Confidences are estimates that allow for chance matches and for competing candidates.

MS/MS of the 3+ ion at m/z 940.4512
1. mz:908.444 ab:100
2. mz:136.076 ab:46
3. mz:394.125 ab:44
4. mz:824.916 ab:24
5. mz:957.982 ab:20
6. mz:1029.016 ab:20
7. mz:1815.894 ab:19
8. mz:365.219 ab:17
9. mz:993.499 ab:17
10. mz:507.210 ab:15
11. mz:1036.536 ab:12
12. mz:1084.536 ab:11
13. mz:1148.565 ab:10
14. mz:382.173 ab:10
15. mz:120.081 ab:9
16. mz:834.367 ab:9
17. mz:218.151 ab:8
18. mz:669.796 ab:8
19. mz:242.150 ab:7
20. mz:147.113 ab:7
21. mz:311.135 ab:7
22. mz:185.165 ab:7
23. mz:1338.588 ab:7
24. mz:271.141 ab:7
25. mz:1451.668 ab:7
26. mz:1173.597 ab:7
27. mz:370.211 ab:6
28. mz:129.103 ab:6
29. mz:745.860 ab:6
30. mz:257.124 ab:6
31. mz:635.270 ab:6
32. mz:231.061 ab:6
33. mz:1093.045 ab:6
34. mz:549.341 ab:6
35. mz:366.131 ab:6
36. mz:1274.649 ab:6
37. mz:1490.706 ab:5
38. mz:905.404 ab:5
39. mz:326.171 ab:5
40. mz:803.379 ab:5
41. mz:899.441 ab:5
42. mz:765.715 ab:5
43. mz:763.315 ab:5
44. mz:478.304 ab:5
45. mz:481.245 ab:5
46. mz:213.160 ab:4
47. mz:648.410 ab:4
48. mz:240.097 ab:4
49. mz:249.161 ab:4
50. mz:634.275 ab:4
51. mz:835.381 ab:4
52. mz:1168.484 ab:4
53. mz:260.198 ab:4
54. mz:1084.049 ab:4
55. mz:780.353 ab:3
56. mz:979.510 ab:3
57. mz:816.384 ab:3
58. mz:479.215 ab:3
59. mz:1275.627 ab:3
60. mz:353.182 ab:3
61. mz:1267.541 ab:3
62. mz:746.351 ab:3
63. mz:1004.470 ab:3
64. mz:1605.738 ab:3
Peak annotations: 147.11: y1, 218.15: y2, 365.22: y3, 478.30: y4, 549.34: y5, 648.41: y6, 979.51: y9, 1036.54: y10, 1173.60: y11, 1274.65: y12, 1490.71: y14, 745.86: y14^2, 1605.74: y15, 803.38: y15^2, 1815.89: y17, 908.44: y17^2, 957.98: y18^2, 993.50: y19^2, 1029.02: y20^2, 1093.05: y21^2, 231.06: b2, 394.13: b3, 507.21: b4, 635.27: b5, 834.37: b7, 905.40: b8, 1004.47: b9, 129.10: y1-H2O, 899.44: y17-H2O^2, 1084.05: y21-H2O^2, 1084.54: y21-NH3^2, 1148.57: y22-NH3^2, 366.13: a3, 479.22: a4, 242.15: int LQ, 257.12: int QQ, 271.14: int QAA, 326.17: int PLD, 370.21: int LQQ, 120.08: immonium F, 136.08: immonium Y
Peptide matches:
1) DDYLQQAAVPLDSETHGSEDVAIFAK (almost certain)
PTMs: none; Calculated monoisotopic mass: 2818.3297 Da; Error: +0.7 ppm; Share of listed intensity explained: 79%; Bond coverage: 20 of 25; Protein: Intestinal-type alkaline phosphatase isoform X1 (alpi.2, A0AC58IF05); Observed mass: 2818.332 Da

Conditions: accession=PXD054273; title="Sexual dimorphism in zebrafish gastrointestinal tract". Species of origin: Danio rerio. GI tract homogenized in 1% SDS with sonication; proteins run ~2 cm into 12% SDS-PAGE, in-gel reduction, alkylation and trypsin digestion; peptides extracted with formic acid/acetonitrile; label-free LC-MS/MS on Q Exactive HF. The protease here was trypsin. Note that the data were acquired on Q Exactive HF with HCD fragmentation.